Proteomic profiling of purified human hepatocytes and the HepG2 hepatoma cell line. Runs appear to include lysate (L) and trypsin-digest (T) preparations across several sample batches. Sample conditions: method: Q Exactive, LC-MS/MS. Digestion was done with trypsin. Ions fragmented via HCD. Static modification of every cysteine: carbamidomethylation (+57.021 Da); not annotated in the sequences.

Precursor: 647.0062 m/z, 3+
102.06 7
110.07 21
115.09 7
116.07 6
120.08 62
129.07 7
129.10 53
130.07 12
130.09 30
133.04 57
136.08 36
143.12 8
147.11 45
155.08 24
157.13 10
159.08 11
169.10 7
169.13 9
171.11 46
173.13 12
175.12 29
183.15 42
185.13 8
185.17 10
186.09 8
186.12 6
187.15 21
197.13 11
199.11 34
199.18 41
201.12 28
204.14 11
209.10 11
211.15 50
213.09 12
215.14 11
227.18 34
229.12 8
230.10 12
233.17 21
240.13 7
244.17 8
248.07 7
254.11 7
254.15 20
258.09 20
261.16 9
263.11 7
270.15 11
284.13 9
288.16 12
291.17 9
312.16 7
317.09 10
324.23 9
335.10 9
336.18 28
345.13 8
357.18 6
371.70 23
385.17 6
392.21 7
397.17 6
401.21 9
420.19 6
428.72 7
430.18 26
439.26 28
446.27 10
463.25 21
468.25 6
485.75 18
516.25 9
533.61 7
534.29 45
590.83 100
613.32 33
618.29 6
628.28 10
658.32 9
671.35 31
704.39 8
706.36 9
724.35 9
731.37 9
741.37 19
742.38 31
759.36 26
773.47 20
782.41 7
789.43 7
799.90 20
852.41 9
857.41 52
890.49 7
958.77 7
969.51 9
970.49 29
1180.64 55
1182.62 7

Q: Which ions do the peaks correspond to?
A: 147.11 is y1 +K, 204.14 is y2 +G, 291.17 is y3 +S, 392.21 is y4 +T, 463.25 is y5 +A, 534.29 is y6 +A, 671.35 is y7 +H, 336.18 is y7²⁺, 742.38 is y8 +A, 371.70 is y8²⁺, 857.41 is y9 +N(deam), 970.49 is y10 +L, 485.75 is y10²⁺, 1180.64 is y12 +PL, 590.83 is y12²⁺, 613.32 is y18³⁺, 199.11 is b2 +TP, 759.36 is b7, 969.51 is b9 +PL, 129.10 is y1-H2O, 130.09 is y1-NH3, 186.12 is y2-H2O, 782.41 is y16-NH3²⁺, 628.28 is b6-H2O, 741.37 is b7-H2O, 171.11 is a2, 731.37 is a7, 270.15 is SSL-H2O internal, 288.16 is SSL internal, 317.09 is CSS-H2O internal, 324.23 is LLP internal, 335.10 is CSS internal, 345.13 is PCS internal, 439.26 is PLLN(deam) internal, 658.32 is PCSSLL internal, 110.07 is H immonium, 133.04 is C(cam) immonium

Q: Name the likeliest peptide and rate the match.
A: TPCSSLLPLLN(deam)AHAATSGK, 99%